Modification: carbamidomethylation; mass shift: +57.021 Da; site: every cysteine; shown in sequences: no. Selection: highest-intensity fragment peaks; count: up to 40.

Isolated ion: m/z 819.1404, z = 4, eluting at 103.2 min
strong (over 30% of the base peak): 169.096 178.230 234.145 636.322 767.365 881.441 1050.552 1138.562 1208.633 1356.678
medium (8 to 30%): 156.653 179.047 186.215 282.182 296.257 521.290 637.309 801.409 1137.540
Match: TTTSEELEDMLESGNPAIFASGIIMDSSISK
Est. probability: 60%
Observed mass: 3272.532 Da
Matched peaks:
| m/z | ion |
|---|---|
| 234.145 | y2 |
| 282.182 | internal PAI |
| 521.290 | y5 |
| 636.322 | y6 |
| 767.365 | y7 |
| 1050.552 | y10 |
| 1208.633 | y12 |

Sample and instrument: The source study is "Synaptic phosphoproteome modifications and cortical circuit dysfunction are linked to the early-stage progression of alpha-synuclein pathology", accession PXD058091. The specimen is from Mus musculus. Sample details: strain: C57; material: sensorimotor cortex homogenate; treatment: alpha-synuclein preformed fibrils; time: 3 months post-injection; extract: phosphopeptide enrichment (PolyMAC). Peptides were produced with trypsin as the protease. Fragmentation by HCD; spectra measured on Orbitrap Fusion Lumos.